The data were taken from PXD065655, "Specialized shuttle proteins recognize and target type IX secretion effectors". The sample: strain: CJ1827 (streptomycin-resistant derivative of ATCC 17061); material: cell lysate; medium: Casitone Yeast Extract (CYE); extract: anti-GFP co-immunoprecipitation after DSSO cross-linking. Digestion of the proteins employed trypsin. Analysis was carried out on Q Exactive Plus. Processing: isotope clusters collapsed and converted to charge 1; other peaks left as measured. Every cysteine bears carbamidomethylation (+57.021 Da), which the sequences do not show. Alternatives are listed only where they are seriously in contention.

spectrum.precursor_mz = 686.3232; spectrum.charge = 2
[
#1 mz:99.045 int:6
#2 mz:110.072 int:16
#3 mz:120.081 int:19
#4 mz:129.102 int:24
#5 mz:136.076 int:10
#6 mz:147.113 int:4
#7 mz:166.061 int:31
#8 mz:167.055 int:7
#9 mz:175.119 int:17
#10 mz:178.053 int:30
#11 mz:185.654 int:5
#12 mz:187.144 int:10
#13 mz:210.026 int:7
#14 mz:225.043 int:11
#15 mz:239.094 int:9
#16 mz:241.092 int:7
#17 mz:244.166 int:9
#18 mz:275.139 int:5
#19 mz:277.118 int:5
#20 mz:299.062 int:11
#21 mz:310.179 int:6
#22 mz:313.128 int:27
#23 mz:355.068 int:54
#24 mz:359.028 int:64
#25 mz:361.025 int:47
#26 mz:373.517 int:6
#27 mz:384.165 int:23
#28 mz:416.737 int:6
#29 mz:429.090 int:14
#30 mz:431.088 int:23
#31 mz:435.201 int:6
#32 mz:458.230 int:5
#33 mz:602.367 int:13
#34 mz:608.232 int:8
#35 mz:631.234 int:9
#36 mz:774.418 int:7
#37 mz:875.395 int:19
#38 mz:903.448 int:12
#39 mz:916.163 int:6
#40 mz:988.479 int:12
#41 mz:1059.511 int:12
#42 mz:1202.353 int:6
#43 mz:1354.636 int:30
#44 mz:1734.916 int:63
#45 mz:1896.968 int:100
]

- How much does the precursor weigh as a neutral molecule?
  1370.632 Da [(m/z − 1.00728) × 2].

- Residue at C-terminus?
  R, that is, arginine.

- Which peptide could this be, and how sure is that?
  [Formyl]-HFALNNQETNR - 85%

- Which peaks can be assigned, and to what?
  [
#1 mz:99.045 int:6 ?
#2 mz:110.072 int:16 Imm-H
#3 mz:120.081 int:19 Imm-F
#4 mz:129.102 int:24 ?
#5 mz:136.076 int:10 ?
#6 mz:147.113 int:4 ?
#7 mz:166.061 int:31 b1
#8 mz:167.055 int:7 ?
#9 mz:175.119 int:17 y1
#10 mz:178.053 int:30 ?
#11 mz:185.654 int:5 ?
#12 mz:187.144 int:10 ?
#13 mz:210.026 int:7 ?
#14 mz:225.043 int:11 ?
#15 mz:239.094 int:9 ?
#16 mz:241.092 int:7 ?
#17 mz:244.166 int:9 ?
#18 mz:275.139 int:5 ?
#19 mz:277.118 int:5 ?
#20 mz:299.062 int:11 ?
#21 mz:310.179 int:6 ?
#22 mz:313.128 int:27 b2
#23 mz:355.068 int:54 ?
#24 mz:359.028 int:64 ?
#25 mz:361.025 int:47 ?
#26 mz:373.517 int:6 ?
#27 mz:384.165 int:23 b3
#28 mz:416.737 int:6 ?
#29 mz:429.090 int:14 ?
#30 mz:431.088 int:23 ?
#31 mz:435.201 int:6 ?
#32 mz:458.230 int:5 ?
#33 mz:602.367 int:13 ?
#34 mz:608.232 int:8 ?
#35 mz:631.234 int:9 ?
#36 mz:774.418 int:7 ?
#37 mz:875.395 int:19 y7
#38 mz:903.448 int:12 ?
#39 mz:916.163 int:6 ?
#40 mz:988.479 int:12 y8
#41 mz:1059.511 int:12 y9
#42 mz:1202.353 int:6 ?
#43 mz:1354.636 int:30 ?
#44 mz:1734.916 int:63 ?
#45 mz:1896.968 int:100 ?
]